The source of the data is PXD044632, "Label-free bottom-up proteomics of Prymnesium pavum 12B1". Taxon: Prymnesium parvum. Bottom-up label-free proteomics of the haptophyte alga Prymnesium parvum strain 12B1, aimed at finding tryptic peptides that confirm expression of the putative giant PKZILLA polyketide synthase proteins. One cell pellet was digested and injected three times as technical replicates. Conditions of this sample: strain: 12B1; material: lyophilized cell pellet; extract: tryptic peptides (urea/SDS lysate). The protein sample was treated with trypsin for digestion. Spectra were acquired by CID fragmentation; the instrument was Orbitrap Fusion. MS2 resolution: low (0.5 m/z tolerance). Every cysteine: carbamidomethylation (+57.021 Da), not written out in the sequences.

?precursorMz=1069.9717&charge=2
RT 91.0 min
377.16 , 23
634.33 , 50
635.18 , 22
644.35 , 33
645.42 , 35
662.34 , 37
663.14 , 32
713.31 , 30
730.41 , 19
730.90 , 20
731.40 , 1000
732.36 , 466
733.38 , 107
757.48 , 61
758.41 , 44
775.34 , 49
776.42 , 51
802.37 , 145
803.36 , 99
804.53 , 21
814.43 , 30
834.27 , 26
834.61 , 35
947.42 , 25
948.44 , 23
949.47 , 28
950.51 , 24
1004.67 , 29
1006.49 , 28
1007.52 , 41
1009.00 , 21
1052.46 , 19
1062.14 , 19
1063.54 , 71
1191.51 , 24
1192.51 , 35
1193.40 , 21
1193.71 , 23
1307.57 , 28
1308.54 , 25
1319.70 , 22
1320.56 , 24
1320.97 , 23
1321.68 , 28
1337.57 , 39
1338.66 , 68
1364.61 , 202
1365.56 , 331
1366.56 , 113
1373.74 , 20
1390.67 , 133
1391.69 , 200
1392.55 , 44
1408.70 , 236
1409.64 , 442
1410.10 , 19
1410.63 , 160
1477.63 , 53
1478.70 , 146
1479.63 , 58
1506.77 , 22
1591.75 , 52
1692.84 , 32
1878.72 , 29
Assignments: y6 (731.40) | y7 (802.37) | y8 (949.47) | y9 (1006.49) | y10 (1063.54) | y11 (1192.51) | y12 (1307.57) | y13 (1364.61) | y14 (1477.63) | b7 (662.34) | b8 (775.34) | b10 (947.42) | b14 (1337.57) | b15 (1408.70) | y6-18 (713.31) | b7-18 (644.35) | b8-18 (757.48) | b9-18 (814.43) | b14-18 (1319.70) | b15-18 (1390.67) | b15-17 (1391.69) | y6 13C (732.36) | y11 13C (1193.40) | y12 13C (1308.54) | b15-17 13C (1392.55)
Ranking:
* FGGDATLIGDEGGFAPPCDSR: 0.99
Modified residues: only the fixed ones
Chemical formula: C91H135N25O33S
Bond coverage: 9 of 20
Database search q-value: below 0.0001
Source protein: phosphopyruvate hydratase (AB1Y20_018070, A0AB34JN10)
Protein's organism: Prymnesium parvum
Order taken from the database: F1-L7, P16-R21